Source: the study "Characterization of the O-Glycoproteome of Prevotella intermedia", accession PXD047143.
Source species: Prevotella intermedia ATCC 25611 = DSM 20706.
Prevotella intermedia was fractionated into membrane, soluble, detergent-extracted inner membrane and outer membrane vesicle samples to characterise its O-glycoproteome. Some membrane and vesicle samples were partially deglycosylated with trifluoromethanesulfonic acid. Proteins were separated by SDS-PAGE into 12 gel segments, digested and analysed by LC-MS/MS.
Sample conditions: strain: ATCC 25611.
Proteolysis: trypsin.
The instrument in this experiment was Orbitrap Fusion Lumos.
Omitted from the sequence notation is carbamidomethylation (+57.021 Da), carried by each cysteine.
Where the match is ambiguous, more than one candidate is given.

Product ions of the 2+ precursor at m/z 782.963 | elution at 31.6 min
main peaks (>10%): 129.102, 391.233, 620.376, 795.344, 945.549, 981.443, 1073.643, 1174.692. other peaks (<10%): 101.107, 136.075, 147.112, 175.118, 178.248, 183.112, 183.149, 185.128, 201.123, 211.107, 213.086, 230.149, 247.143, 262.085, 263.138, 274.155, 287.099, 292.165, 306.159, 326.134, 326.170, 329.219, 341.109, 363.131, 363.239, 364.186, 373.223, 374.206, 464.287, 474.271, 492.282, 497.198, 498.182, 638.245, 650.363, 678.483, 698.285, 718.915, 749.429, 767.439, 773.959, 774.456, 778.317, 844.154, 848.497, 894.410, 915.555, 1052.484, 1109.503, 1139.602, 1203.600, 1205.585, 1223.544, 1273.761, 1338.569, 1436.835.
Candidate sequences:
1. KYVTKPVVAFISGR, probability 0.99
PTMs: none | Chemical formula: C74H121N19O18 | Matched intensity: 59% | Backbone bonds with an ion: 9 of 13 | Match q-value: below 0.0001 | Stretches of unproven order: A9-G13
Peak annotations: a1 101.107, imm(Y) 136.075, y1 175.118, internal-VT-H2O 183.112, internal-VT 201.123, internal-TK 230.149, internal-YV 263.138, b2-H2O 274.155, b2 292.165, internal-VTK 329.219, a3 363.239, internal-YVT 364.186, b3-H2O 373.223, b3-NH3 374.206, b3 391.233, a4 464.287, b4-H2O 474.271, b4 492.282, b5 620.376, y6 650.363, y13++ 718.915, y7 749.429, p-H2O++ 773.959, p-NH3++ 774.456, y8 848.497, y9 945.549, y10 1073.643, y11 1174.692, y12 1273.761, y13 1436.835
Another precursor seems to contribute: EVDNGASVPYNDMR, charge 2, m/z 783.84; its peaks: y2 306.159, y6 795.344, y7 894.410, y8 981.443, y9 1052.484, y10 1109.503, y11 1223.544, y12 1338.569